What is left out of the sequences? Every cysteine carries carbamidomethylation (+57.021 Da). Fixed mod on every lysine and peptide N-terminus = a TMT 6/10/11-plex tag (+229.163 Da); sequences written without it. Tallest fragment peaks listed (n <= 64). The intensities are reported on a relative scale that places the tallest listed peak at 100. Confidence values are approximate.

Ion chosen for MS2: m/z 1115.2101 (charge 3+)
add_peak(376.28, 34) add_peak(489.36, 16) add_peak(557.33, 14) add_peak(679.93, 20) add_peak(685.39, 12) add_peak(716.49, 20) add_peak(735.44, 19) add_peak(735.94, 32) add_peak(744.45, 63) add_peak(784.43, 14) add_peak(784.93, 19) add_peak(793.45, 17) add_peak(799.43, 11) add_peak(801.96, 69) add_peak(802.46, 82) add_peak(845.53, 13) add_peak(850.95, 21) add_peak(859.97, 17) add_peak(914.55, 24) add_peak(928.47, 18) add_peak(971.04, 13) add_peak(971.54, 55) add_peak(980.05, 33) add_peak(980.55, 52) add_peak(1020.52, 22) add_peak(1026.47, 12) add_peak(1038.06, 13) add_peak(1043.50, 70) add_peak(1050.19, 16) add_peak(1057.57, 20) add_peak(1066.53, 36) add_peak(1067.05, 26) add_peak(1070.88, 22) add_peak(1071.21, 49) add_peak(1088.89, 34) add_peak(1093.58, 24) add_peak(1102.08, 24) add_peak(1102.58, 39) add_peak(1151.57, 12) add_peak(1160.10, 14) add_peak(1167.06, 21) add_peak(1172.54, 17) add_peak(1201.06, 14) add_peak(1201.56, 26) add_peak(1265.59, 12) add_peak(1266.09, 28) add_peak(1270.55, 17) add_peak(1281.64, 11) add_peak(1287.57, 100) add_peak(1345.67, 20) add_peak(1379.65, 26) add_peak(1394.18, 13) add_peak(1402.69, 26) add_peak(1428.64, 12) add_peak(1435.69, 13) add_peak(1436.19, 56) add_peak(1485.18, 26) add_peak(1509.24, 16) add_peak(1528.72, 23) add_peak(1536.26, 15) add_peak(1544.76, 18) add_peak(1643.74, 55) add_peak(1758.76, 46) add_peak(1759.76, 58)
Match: NVNGANEDEDQIDDESKS[Phospho]ENIIK 80%; NVNGANEDEDQIDDES[Phospho]KSENIIK 20%
Protein match: tRNA m5C-methyltransferase, putative (PF3D7_0704200, Q8IC28)
Species: Plasmodium falciparum
Observed mass: 3342.608 Da
Fragment matches (best match):
1287.57	b10
802.46	y10-H3PO4²⁺ isotope
1043.50	b8
801.96	y10-H3PO4²⁺
744.45	y9-H3PO4²⁺
1759.76	b14 isotope
1643.74	b13
980.55	y13-H3PO4²⁺ isotope
1758.76	b14
1102.58	y15-H3PO4²⁺ isotope
376.28	y1
980.05	y13-H3PO4²⁺
1266.09	b19-H3PO4²⁺ isotope
1201.56	b18-H3PO4²⁺ isotope
1102.08	y15-H3PO4²⁺
914.55	y6-H3PO4
1528.72	b12
1020.52	y13-NH3²⁺
850.95	y10²⁺
679.93	y8-H3PO4²⁺
716.49	y4
784.93	y9-H2O²⁺ isotope
928.47	b7
1172.54	b9
1270.55	b10-NH3
489.36	y2
557.33	b3
784.43	y9-H2O²⁺
1201.06	b18-H3PO4²⁺
845.53	y5
1435.69	b22-H3PO4²⁺
1265.59	b19-H3PO4²⁺
1026.47	b8-NH3
685.39	b5
799.43	b6

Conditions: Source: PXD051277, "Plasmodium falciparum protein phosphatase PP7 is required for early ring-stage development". Sample organism: Plasmodium falciparum 3D7. Conditions of this sample: strain: 3D7 DiCre PP7-HA:loxP; material: schizonts (saponin-lysed parasite pellet); medium: RPMI 1640 with Albumax II in human erythrocytes; extract: SMOAC phosphopeptide enrichment, basic reversed-phase fractionation; tmt channels: vehicle (DMSO) vs rapamycin-induced PP7 disruption, 5 each; fraction: fraction 4. Digest: trypsin. Note that the data were acquired on Orbitrap Eclipse with CID fragmentation.